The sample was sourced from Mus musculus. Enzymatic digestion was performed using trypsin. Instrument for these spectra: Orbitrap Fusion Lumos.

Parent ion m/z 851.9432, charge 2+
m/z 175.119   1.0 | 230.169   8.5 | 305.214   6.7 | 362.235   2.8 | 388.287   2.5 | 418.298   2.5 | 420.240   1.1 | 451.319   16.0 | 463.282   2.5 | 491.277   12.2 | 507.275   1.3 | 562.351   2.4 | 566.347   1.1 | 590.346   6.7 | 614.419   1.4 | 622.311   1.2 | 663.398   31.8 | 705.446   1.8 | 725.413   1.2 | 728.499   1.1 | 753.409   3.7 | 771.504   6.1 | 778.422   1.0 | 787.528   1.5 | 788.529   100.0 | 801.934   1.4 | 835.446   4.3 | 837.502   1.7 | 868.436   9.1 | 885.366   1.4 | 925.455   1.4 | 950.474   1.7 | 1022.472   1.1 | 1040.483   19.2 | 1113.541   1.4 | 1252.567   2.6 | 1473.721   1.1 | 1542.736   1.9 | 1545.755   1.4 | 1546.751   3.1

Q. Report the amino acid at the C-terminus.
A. That is lysine (K).

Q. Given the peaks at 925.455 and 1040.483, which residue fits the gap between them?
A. Taking the difference yields 115.028, in agreement with aspartate (D), residue mass 115.027.

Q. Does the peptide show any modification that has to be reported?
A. Yes. Modification(s): a TMTpro tag on the N-terminus and a TMTpro tag on K10.

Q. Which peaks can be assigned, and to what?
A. y1 = 451.319, y2 = 566.347, y3 = 663.398, y4 = 778.422, y5 = 835.446, y6 = 950.474, y7 = 1113.541, b1 = 362.235, b2 = 491.277, b3 = 590.346, b4 = 753.409, b5 = 868.436, b6 = 925.455, b7 = 1040.483, b9 = 1252.567, b7-18 = 1022.472, a2 = 463.282, a3 = 562.351, a4 = 725.413, cleaved tag = 305.214

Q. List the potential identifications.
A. (tmtpro)-GEVYDGDPDK(tmtpro)
Match confidence: almost certain, 99%
Could also be: none

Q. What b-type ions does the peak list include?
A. b1, b2, b3, b4, b5, b6, b7 and b9.

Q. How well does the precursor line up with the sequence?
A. Against the calculated m/z of 851.9426, the error is +0.7 ppm.

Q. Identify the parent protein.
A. Mitochondrial import inner membrane translocase subunit TIM44 (Timm44, O35857), residues 406 to 415.